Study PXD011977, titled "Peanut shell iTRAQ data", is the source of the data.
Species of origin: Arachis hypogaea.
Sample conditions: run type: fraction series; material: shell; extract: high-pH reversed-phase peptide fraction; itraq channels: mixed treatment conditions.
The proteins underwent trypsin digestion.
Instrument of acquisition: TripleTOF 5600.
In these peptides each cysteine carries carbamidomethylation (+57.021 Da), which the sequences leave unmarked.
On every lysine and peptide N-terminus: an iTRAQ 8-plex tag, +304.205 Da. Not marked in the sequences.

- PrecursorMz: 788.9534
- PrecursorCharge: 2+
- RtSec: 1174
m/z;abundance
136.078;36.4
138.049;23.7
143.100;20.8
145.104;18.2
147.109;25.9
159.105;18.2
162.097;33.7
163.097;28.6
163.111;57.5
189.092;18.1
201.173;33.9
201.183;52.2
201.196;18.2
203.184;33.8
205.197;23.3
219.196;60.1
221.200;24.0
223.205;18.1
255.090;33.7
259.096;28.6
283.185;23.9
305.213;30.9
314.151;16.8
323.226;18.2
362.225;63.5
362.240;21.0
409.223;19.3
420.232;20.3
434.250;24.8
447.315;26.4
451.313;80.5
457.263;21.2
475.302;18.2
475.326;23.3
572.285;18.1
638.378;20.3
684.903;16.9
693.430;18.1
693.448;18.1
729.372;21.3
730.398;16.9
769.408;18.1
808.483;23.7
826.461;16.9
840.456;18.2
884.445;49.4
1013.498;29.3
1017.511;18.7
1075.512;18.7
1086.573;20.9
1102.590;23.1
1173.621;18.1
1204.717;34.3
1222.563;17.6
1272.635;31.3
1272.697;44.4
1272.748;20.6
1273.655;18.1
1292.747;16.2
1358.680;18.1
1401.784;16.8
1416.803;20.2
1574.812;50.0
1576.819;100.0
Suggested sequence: GIYMDEIK
How sure: high, 99%
Mods: only the fixed ones; Calculated mass: 1575.8792 Da; Precursor mass error: +8.3 ppm; Share of listed intensity explained: 22%
Annotation: 136.08 immonium Y, 305.21 tag ion, 362.24 b1, 447.32 a2, 451.31 y1, 475.33 b2, 638.38 b3, 693.45 y3, 769.41 b4, 808.48 y4, 884.45 b5, 1013.50 b6, 1102.59 y6